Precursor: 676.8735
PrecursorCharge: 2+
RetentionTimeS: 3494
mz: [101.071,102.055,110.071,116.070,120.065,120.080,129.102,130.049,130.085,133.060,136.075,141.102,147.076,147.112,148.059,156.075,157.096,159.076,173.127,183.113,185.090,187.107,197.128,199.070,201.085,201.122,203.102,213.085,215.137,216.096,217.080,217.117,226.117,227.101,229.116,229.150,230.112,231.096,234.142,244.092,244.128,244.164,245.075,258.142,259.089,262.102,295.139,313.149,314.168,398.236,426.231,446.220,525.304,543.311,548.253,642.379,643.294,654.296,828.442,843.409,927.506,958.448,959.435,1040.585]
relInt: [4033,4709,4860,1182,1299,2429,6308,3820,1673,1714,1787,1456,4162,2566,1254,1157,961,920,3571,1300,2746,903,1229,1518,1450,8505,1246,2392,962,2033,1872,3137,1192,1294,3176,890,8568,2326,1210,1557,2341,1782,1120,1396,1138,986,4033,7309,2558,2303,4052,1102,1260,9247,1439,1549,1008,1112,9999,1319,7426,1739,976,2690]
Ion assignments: 828.442 is y8; 543.311 is y5; 927.506 is y9; 313.149 is b3; 129.102 is y1-H2O; 102.055 is Imm-E; 426.231 is b4; 101.071 is Imm-Q; 295.139 is b3-H2O; 185.090 is b2; 1040.585 is y10; 147.112 is y1; 398.236 is a4; 130.085 is y1-NH3; 642.379 is y6; 258.142 is y2-H2O; 525.304 is b5; 157.096 is a2
Top candidate: PSQIVGEVPAVEK (99%)
Mods: none | Formula: C60H101N15O20 | Precursor mass error: -1.7 ppm | Intensity explained: 44% | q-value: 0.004 | Taxon: Blautia producta | Measured neutral mass: 1351.732 Da | Stretches of unproven order: P1-S2, G6-E7, P9-E12

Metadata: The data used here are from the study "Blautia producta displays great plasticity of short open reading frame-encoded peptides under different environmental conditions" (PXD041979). The analysed material came from Blautia producta ATCC 27340 = DSM 2950. The sample: strain: DSM 2950; genome: CP039126; material: cells; time: exponential phase; medium: YCFA; extract: low-molecular-weight fraction, basic depletion (ACN/TEAB). Proteolytic enzyme: trypsin. The method of fragmentation was HCD.